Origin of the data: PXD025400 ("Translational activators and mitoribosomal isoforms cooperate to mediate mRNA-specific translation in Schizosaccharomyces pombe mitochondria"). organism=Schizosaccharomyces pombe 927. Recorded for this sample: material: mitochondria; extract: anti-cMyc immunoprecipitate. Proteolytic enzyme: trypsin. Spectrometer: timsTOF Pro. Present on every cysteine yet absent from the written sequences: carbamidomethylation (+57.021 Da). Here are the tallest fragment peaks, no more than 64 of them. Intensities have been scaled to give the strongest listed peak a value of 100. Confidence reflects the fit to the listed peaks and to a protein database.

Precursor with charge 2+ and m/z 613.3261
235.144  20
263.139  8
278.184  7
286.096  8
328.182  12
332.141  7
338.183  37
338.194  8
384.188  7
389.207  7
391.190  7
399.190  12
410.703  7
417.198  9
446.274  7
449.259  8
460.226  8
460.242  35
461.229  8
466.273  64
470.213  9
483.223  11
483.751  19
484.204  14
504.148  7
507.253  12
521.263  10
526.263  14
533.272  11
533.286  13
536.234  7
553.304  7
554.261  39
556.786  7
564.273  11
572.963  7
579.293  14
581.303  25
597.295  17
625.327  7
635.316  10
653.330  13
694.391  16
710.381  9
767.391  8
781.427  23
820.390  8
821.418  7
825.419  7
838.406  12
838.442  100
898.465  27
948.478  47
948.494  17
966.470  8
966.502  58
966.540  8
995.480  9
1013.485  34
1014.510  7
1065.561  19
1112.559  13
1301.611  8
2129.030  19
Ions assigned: 460.242 -> y4 | 597.295 -> y5 +H | 710.381 -> y6 +L | 898.465 -> y8 +ST | 1013.485 -> y9 +D | 507.253 -> y9^2 | 1112.559 -> y10 +V | 556.786 -> y10^2 | 328.182 -> b3 +IVD | 579.293 -> y5-H2O | 995.480 -> y9-H2O
Match: IVDSTLHPDTK (99%)
Precursor mass error: +2.1 ppm | Bond coverage: 6 of 10 | Protein match: Sideroflexin fsf1 (fsf1, O13793) | Residues: 67-77 | Neutral mass: 1224.638 Da | Order taken from the database: S4-T5, P8-K11